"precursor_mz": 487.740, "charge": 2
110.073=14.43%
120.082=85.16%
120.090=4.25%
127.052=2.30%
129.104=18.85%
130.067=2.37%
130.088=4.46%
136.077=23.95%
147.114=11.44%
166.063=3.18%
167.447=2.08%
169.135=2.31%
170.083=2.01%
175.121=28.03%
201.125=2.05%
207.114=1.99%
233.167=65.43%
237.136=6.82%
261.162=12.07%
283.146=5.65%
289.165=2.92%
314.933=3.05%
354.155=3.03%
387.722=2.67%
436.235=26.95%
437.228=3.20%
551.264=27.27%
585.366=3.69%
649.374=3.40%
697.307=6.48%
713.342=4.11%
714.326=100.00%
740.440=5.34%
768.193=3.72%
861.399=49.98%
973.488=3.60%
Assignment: IFYN[+0.9840]FNR, probability 0.99
Molecular formula: C47H63N11O12
Bond coverage: 6 of 6
Protein: Lysophosphatidic acid receptor 4 (LPAR4, Q99677)
Species: Homo sapiens
Measured neutral mass: 973.465 Da
Stretches of unproven order: none
Peak assignments: 120.082 imm. F, 136.077 imm. Y, 175.121 y1, 233.167 a2, 261.162 b2, 289.165 y2, 436.235 y3, 551.264 y4, 697.307 y5-NH3, 714.326 y5, 861.399 y6

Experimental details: The biological material was derived from Homo sapiens. Digest: trypsin. Fragmentation = HCD.